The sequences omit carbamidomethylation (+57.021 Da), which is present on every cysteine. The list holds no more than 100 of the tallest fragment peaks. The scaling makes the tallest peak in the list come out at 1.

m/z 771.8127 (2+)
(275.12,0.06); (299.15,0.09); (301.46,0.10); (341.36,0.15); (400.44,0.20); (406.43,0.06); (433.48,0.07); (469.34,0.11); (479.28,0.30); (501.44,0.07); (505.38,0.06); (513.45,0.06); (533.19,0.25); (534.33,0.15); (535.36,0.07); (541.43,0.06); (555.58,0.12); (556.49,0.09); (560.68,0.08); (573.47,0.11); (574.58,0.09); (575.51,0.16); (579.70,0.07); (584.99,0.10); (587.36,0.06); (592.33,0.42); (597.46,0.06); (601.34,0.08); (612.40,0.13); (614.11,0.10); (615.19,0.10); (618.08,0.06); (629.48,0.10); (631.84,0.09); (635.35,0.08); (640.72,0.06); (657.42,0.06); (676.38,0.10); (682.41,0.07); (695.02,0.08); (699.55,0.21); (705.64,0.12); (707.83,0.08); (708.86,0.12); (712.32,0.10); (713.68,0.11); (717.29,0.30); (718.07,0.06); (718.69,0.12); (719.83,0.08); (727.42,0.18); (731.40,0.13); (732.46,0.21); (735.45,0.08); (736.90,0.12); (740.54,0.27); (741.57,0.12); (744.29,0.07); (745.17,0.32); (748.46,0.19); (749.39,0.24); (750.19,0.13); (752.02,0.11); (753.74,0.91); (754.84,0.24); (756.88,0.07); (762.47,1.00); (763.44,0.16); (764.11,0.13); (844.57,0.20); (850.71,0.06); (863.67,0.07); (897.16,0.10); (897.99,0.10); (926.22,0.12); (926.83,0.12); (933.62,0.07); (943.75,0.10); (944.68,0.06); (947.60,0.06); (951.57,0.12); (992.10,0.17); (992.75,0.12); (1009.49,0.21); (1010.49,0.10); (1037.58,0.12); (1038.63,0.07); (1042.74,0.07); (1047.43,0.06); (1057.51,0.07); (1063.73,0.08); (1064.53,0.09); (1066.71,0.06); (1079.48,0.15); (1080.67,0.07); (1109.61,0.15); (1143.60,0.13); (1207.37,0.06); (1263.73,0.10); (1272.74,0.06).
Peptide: not identified
Neutral mass: 1541.611 Da

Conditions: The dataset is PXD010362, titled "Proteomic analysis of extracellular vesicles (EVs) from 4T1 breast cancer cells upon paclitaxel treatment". organism=Mus musculus. Conditions of this sample: strain: 4T1; material: extracellular vesicles; treatment: paclitaxel; time: 72 h; medium: EV-depleted medium with 5% FBS. The instrument used was LTQ Orbitrap Elite. Fragments were measured at unit resolution, so match them within 0.5 m/z.